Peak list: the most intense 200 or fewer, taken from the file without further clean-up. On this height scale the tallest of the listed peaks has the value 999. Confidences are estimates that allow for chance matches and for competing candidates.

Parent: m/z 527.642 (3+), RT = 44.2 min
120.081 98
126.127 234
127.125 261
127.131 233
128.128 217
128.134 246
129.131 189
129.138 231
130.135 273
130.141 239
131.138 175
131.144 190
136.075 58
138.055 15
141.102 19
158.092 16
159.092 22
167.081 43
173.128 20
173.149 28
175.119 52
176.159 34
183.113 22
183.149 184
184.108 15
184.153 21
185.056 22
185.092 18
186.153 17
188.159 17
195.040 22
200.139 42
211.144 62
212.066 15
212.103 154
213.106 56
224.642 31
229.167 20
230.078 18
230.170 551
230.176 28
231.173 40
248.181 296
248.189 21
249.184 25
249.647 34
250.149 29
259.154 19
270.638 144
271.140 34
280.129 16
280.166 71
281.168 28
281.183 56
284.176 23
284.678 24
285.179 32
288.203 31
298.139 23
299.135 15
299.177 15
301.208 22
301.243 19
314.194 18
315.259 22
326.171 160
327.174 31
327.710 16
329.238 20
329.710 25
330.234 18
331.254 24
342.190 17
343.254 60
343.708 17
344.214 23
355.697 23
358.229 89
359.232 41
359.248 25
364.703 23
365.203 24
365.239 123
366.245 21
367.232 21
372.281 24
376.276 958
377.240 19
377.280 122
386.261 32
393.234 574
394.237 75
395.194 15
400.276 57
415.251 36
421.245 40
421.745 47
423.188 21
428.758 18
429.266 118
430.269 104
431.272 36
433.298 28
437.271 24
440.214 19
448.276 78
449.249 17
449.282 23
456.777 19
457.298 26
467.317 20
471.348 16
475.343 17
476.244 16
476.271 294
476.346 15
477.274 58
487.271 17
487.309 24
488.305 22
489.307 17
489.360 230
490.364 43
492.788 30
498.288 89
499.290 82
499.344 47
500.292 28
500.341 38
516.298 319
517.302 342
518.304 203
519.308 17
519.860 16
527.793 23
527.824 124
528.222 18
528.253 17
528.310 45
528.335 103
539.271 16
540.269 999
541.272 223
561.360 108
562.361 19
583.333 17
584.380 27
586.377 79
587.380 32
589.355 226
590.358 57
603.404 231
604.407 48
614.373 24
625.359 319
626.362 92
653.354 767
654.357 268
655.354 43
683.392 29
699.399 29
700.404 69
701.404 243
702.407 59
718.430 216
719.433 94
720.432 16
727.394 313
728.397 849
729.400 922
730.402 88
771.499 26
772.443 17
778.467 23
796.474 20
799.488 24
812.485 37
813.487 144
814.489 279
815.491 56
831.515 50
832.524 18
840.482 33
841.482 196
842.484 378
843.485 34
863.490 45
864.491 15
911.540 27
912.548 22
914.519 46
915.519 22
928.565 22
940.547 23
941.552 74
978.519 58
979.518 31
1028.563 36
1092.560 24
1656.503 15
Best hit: (tmt)-YM(ox)LPLDNLK(tmt)
Reliability: 0.99
Chemical formula: C67[13C]8H123N13[15N]2O19S; Calculated mass: 1579.9049 Da; Explained intensity: 55%; Bond coverage: 8 of 8; Residues the ladder does not order: none
Identified fragments: reporter ion = 126.127 | reporter ion = 127.125 | reporter ion = 127.131 | reporter ion = 128.128 | reporter ion = 128.134 | reporter ion = 129.131 | reporter ion = 129.138 | reporter ion = 130.135 | reporter ion = 130.141 | reporter ion = 131.138 | reporter ion = 131.144 | Y immonium = 136.075 | intact tag = 230.170 | intact tag isotope = 231.173 | internal PLD = 326.171 | internal PLD isotope = 327.174 | y1-NH3 = 359.248 | a1 = 365.239 | a1 isotope = 366.245 | y1 = 376.276 | y1 isotope = 377.280 | b1 = 393.234 | b1 isotope = 394.237 | internal PLDN = 440.214 | y2-H2O = 471.348 | b2-CH4SO = 476.271 | b2-CH4SO isotope = 477.274 | y2 = 489.360 | y2 isotope = 490.364 | b2 = 540.269 | b2 isotope = 541.272 | y3-NH3 = 586.377 | y3-NH3 isotope = 587.380 | b3-CH4SO = 589.355 | b3-CH4SO isotope = 590.358 | y3 = 603.404 | y3 isotope = 604.407 | a3 = 625.359 | a3 isotope = 626.362 | b3 = 653.354 | b3 isotope = 654.357 | b3 2nd isotope = 655.354 | y4-NH3 = 701.404 | y4-NH3 isotope = 702.407 | y4 = 718.430 | y4 isotope = 719.433 | y4 2nd isotope = 720.432 | b5-CH4SO = 799.488 | y5-NH3 = 814.489 | y5-NH3 isotope = 815.491 | y5 = 831.515 | y5 isotope = 832.524 | b5 = 863.490 | b5 isotope = 864.491 | y6-NH3 = 911.540 | y6-NH3 isotope = 912.548 | b6-CH4SO = 914.519 | b6-CH4SO isotope = 915.519 | y6 = 928.565 | b6 = 978.519 | b6 isotope = 979.518 | b7-CH4SO = 1028.563 | b7 = 1092.560

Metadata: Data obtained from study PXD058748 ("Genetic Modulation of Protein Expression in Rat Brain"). Derived from Rattus norvegicus. Sample conditions: material: whole brain. Peptides were produced with trypsin as the protease. How were the spectra acquired? On Orbitrap Fusion, using HCD.